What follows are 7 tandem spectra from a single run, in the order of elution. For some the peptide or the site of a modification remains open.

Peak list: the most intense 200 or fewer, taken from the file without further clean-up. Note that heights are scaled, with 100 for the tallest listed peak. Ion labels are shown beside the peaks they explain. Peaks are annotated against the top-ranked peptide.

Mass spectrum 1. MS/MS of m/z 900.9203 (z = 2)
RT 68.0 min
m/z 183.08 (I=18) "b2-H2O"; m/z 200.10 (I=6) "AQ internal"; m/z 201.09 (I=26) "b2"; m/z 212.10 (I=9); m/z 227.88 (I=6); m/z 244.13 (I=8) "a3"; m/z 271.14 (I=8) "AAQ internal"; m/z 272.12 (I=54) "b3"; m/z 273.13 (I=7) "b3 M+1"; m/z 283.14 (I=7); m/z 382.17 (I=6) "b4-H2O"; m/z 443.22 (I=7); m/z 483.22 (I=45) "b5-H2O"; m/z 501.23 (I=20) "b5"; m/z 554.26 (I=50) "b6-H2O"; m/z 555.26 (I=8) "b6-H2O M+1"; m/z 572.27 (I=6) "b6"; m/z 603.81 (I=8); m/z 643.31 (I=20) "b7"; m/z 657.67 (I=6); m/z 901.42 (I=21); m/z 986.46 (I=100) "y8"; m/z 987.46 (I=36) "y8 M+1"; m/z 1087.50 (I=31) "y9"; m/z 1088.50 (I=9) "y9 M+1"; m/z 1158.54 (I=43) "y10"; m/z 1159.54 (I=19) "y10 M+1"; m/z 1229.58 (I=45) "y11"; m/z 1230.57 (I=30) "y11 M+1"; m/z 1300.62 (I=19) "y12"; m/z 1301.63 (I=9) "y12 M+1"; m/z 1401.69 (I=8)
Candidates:
  (+42.01)-SAAQTAAATPAEQEEQR (prob. 90%)

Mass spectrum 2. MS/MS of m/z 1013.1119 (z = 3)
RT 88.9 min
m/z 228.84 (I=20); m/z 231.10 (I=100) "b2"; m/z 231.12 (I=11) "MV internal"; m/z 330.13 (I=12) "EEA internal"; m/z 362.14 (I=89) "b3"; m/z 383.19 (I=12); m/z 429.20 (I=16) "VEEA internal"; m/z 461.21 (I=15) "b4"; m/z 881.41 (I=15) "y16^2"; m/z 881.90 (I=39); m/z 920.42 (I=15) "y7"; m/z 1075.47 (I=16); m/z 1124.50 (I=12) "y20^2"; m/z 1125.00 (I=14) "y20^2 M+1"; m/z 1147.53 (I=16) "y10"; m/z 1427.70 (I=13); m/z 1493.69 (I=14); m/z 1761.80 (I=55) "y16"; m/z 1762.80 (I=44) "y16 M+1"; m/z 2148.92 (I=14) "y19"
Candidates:
  TEMVEEAVEEEPATTEDGAVEEEKEEK (prob. 90%)

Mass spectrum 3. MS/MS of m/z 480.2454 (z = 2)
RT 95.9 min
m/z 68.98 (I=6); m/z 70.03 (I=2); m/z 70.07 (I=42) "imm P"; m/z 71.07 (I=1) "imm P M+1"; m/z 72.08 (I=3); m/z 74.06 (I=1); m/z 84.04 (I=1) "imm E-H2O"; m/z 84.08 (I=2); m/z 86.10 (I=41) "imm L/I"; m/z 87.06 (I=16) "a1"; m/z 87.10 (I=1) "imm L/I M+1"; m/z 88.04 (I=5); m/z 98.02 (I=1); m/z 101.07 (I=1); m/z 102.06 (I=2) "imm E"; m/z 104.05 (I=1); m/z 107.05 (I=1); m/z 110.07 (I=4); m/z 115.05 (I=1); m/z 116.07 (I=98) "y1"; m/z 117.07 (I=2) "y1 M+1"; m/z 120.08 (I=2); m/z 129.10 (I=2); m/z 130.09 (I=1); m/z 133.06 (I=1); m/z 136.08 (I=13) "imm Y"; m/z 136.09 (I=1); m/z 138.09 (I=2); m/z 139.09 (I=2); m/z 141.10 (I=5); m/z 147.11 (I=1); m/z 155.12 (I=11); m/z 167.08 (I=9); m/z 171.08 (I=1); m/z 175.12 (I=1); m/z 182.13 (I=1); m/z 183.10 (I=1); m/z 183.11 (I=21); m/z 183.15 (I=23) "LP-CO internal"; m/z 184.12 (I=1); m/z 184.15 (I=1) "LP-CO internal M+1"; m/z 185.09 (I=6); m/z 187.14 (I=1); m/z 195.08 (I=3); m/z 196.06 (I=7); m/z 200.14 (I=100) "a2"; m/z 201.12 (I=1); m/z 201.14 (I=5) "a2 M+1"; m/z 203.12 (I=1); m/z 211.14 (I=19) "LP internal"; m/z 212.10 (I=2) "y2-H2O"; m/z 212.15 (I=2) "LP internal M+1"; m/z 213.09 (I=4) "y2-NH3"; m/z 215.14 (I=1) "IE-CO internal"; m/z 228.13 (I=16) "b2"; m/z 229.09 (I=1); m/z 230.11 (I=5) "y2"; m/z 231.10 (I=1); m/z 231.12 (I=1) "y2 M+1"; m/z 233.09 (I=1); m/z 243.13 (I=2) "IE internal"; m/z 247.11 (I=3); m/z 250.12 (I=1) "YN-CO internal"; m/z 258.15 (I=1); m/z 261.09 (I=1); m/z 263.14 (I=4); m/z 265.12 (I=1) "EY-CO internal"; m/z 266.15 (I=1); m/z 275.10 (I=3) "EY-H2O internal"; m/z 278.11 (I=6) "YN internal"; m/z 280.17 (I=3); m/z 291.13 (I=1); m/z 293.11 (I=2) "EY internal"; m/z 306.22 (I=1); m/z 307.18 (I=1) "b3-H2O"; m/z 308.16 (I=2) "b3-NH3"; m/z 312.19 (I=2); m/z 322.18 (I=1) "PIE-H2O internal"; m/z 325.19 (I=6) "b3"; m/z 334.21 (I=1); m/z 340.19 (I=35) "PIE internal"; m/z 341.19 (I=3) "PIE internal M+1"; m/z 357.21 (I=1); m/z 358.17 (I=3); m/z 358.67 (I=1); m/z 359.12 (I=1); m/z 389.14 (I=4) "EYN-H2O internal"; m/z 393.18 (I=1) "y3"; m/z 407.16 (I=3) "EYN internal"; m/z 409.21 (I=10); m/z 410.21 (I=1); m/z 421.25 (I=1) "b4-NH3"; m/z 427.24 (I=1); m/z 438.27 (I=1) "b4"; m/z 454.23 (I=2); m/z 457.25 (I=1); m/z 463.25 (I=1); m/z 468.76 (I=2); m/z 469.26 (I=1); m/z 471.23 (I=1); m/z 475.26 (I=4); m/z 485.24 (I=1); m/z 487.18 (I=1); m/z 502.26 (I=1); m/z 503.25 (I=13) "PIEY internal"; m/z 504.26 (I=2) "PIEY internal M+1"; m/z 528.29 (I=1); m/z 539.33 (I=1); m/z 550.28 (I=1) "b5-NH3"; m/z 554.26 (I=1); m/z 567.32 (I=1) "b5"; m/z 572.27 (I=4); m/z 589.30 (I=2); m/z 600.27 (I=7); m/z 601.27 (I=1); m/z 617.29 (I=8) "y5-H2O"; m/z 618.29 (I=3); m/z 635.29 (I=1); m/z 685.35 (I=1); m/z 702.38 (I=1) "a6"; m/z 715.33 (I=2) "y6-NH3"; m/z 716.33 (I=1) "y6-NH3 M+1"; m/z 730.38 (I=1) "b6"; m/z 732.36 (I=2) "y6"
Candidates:
  NLPIEYNP (prob. 99%)

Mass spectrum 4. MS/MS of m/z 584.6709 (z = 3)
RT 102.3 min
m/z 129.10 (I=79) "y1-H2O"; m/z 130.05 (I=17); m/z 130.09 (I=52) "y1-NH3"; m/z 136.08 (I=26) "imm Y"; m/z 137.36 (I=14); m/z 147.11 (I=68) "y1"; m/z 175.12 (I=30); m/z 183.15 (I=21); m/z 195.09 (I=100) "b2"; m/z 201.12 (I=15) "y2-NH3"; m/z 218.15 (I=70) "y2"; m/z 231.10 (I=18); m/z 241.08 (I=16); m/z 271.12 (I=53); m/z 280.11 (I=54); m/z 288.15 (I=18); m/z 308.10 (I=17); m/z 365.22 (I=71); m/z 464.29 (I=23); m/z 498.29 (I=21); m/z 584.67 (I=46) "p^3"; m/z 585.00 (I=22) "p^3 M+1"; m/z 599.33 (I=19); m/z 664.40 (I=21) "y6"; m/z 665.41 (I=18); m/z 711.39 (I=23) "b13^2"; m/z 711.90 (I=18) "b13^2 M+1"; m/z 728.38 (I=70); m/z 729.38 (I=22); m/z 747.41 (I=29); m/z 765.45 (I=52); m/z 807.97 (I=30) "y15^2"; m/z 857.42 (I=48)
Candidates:
  HGPLLVMRPSYLGIAK (prob. 90%)
Probable co-eluting peptide: MRPLTEEETSLVFAK (3+, m/z 584.30): b2 288.15, y3 365.22, y4 464.29, b4 498.29, b5 599.33, b6 728.38, y7 765.45, b7 857.42

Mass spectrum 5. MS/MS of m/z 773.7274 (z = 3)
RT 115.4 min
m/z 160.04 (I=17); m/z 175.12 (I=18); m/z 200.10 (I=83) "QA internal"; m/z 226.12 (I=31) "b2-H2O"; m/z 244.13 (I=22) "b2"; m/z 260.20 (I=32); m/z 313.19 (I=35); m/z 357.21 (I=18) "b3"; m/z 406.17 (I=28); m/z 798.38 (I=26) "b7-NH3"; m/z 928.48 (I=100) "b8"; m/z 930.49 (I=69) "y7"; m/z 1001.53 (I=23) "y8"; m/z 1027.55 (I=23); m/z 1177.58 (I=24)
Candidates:
  DKLNNMVLFDQATYDKLYK (prob. 90%)

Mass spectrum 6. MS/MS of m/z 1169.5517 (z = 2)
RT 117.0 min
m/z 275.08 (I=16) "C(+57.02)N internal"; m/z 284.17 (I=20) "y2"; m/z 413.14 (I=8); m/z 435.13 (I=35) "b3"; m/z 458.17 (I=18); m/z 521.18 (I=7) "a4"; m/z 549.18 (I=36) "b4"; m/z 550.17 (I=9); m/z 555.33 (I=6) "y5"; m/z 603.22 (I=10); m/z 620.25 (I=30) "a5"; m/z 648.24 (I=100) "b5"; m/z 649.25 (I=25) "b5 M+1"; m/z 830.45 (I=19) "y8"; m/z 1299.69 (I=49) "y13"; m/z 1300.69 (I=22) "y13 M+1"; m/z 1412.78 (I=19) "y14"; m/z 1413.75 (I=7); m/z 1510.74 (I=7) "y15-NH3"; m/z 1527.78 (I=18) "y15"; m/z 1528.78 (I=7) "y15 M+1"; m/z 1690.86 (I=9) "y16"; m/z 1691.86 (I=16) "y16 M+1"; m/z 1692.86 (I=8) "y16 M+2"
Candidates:
  (-17.03)-QYC(+57.02)NVYDIGNGQIGFATAVHK (prob. 90%)

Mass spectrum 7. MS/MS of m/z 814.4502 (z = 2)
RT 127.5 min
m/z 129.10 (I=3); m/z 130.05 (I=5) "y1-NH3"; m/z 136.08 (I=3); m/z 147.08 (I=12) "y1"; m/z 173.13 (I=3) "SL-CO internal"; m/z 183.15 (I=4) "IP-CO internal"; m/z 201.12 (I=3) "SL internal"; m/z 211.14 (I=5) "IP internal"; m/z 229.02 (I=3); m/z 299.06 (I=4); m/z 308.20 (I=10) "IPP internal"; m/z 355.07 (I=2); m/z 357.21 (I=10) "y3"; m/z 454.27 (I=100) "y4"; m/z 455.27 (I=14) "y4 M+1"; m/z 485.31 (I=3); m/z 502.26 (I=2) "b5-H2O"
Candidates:
  LFATSLETPTIPPIQ (prob. 60%)
  another sequence or form (prob. 40%)

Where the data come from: Sample: Caenorhabditis elegans. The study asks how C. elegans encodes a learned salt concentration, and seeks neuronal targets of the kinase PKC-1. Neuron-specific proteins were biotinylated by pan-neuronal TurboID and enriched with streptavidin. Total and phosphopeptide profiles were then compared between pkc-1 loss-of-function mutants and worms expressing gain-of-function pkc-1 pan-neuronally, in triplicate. Young adult worms sonicated in PTS buffer; biotinylated proteins enriched on streptavidin agarose; reduced, alkylated, trypsin digested, detergent removed, C18 desalted. Sample conditions: material: whole animals, neuronal proteins labelled by TurboID; genotype: pan-neuronal pkc-1(A160E) gain of function; pan-neuronal TurboID; time: young adult; extract: streptavidin-enriched proteins, total peptides. Protein digestion was performed with trypsin. Fragmentation by HCD; spectra measured on Q Exactive HF.